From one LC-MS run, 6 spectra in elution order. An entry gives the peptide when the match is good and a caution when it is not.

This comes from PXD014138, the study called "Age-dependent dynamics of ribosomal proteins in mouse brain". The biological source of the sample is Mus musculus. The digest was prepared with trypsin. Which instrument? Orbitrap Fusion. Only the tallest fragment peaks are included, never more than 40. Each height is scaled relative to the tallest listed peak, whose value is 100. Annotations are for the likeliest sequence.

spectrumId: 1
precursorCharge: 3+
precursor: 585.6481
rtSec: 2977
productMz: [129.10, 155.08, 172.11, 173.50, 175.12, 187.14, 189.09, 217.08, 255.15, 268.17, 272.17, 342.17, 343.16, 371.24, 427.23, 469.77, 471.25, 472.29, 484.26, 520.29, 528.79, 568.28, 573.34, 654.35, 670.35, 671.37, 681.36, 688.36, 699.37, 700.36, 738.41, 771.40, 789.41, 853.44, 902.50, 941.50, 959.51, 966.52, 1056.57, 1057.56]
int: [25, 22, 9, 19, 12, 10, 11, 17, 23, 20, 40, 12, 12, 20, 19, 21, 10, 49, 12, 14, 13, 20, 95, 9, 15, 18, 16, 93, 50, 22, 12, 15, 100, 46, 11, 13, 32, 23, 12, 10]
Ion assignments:
- y1 +R, 175.12
- y2 +P, 272.17
- y3 +V, 371.24
- y4 +T, 472.29
- y5 +T, 573.34
- y6 +D, 688.36
- y7 +T, 789.41
- y8 +L, 902.50
- y9 +G, 959.51
- y10 +P, 1056.57
- y10^2, 528.79
- b3 +(+27.99)-KGE, 343.16
- b4 +K, 471.25
- b6 +DI, 699.37
- b8 +PG, 853.44
- b8^2, 427.23
- b9 +L, 966.52
- y2-NH3, 255.15
- y6-H2O, 670.35
- y9-H2O, 941.50
- b5-H2O, 568.28
- b6-H2O, 681.36
- a1, 129.10
- int PG, 155.08
- int TD-CO, 189.09
- int TD, 217.08
- int IPG, 268.17
Best match: (+27.99)-KGEKDIPGLTDTTVPR
Probability correct: 70%
Also possible: KGEK(+27.99)DIPGLTDTTVPR (15%)
The doubt is over which residue is modified.
Measured neutral mass: 1753.922 Da

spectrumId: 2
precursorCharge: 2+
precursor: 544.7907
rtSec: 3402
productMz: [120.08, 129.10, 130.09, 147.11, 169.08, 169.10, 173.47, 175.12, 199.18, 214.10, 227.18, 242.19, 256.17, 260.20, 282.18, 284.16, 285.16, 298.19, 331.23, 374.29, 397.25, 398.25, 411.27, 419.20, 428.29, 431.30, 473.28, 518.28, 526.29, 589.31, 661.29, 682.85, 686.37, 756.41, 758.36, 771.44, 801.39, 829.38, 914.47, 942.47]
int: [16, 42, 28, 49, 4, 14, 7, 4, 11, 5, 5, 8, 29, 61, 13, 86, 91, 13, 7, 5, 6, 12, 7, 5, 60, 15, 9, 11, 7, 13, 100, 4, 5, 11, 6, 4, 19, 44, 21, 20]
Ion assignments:
- y1 +K, 147.11
- y2 +L, 260.20
- y3 +A, 331.23
- y4 +P, 428.29
- y8^2, 473.28
- b5, 661.29
- b7 +PA, 829.38
- b8 +L, 942.47
- y1-H2O, 129.10
- y1-NH3, 130.09
- y2-H2O, 242.19
- a7, 801.39
- a8, 914.47
- int PA, 169.10
- int PAL, 282.18
- int FRD, 419.20
- int VFRD, 518.28
- immonium F, 120.08
Best match: (+27.99)-DVFRDPALK
Probability correct: 90%
Mods: formylation on the N-terminus; Cleavages seen: 5 of 8; Measured neutral mass: 1087.567 Da

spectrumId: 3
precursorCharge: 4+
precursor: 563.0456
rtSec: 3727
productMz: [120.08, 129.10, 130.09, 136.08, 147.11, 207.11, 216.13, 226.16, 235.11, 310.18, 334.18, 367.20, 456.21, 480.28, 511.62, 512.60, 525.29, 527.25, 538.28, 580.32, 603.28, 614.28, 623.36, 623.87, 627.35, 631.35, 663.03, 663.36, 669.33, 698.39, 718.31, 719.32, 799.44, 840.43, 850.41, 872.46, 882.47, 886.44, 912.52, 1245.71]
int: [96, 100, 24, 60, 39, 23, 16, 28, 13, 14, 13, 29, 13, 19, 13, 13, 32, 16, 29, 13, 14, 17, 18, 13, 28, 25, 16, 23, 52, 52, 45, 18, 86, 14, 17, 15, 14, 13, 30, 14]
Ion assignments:
- y1 +K, 147.11
- y2 +Y, 310.18
- y3 +G, 367.20
- y4 +L, 480.28
- y5 +F, 627.35
- y6 +A, 698.39
- y7 +T, 799.44
- y8 +L, 912.52
- y9^2 +H, 525.29
- y11 +PV, 1245.71
- y11^2, 623.36
- y18^3, 663.03
- b5, 603.28
- b6 +D, 718.31
- b12^2, 669.33
- y1-H2O, 129.10
- y1-NH3, 130.09
- y16-H2O^2, 872.46
- a2, 235.11
- int SK, 216.13
- int PK, 226.16
- int PKDD, 456.21
- int PKDDA, 527.25
- int PKDDAS, 614.28
- immonium F, 120.08
- immonium Y, 136.08
Best match: (+27.99)-SFPKDDASKPVHLTAFLGYK
Probability correct: 85%
Mods: formylation on the N-terminus; Cleavages seen: 13 of 19; Measured neutral mass: 2248.153 Da

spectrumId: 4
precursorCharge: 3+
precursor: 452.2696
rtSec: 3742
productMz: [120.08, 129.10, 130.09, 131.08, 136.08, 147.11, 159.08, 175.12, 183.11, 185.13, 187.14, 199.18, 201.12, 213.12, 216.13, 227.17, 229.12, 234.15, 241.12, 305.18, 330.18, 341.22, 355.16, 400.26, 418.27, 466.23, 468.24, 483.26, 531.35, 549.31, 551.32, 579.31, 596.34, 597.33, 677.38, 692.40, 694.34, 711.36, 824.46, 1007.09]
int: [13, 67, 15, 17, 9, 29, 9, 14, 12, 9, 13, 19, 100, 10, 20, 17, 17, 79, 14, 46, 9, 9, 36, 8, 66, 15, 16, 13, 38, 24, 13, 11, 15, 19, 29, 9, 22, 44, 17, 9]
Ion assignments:
- y1 +K, 147.11
- y2 +S, 234.15
- y3 +A, 305.18
- y4 +L, 418.27
- y5 +L, 531.35
- b2 +DL, 229.12
- b5 +KPE(+14.02), 597.33
- b6 +N, 711.36
- b7 +L, 824.46
- y1-H2O, 129.10
- y1-NH3, 130.09
- y2-H2O, 216.13
- y4-H2O, 400.26
- b5-H2O, 579.31
- b6-NH3, 694.34
- b11-NH3^2, 596.34
- a2, 201.12
- int AS-CO, 131.08
- int AS, 159.08
- int LA, 185.13
- int LL-CO, 199.18
- int PE(+14.02)-CO, 213.12
- int LL, 227.17
- int PE(+14.02), 241.12
- int NLL, 341.22
- int PE(+14.02)N, 355.16
- int PE(+14.02)NL, 468.24
- int KPE(+14.02)N, 483.26
Best match: DLKPE(+14.02)NLLLASK
Probability correct: 75%
Also possible: DLK(+14.02)PENLLLASK (10%)
The doubt is over which residue is modified.
Measured neutral mass: 1353.787 Da

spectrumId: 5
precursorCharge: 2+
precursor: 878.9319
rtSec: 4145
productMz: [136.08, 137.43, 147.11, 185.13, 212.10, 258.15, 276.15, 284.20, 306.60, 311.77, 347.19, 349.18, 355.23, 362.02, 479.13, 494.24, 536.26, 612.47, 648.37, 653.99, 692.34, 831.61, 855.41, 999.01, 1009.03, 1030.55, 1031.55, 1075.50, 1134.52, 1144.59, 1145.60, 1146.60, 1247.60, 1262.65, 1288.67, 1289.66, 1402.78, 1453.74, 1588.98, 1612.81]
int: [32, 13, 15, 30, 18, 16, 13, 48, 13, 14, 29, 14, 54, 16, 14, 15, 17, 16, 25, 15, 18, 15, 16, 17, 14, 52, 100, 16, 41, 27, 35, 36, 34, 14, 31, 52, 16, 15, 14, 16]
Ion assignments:
- y1 +K, 147.11
- y3 +AE, 347.19
- b4, 536.26
- b10, 1134.52
- b11 +L, 1247.60
- y2-H2O, 258.15
- b9-H2O^2, 494.24
- immonium Y, 136.08
Best match: (+27.99)-RFGFPEGSVELYAEK
Probability correct: 30%
Measured neutral mass: 1755.849 Da

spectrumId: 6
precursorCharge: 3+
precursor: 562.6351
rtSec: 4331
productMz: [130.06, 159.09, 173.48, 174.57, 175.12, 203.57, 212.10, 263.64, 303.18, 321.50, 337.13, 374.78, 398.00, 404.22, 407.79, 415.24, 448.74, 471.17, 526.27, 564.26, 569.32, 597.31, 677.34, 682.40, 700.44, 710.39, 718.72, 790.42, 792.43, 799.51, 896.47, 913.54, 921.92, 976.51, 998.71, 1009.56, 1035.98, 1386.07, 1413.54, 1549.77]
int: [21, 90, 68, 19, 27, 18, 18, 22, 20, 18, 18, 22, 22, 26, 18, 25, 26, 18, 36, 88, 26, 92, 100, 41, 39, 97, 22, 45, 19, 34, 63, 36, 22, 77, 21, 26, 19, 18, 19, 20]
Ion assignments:
- y1 +R, 175.12
- y3 +GA, 303.18
- y4 +T, 404.22
- y5 +C(+57.02), 564.26
- y6 +L, 677.34
- y7 +L, 790.42
- y8 +W, 976.51
- b4, 526.27
- b4^2, 263.64
- b5 +A, 597.31
- b6 +I, 710.39
- b7 +W, 896.47
- b7^2, 448.74
- b8 +L, 1009.56
- a5, 569.32
- a6, 682.40
- immonium W, 159.09
Best match: (+27.99)-RVNQAIWLLC(+57.02)TGAR
Probability correct: 75%
Measured neutral mass: 1684.883 Da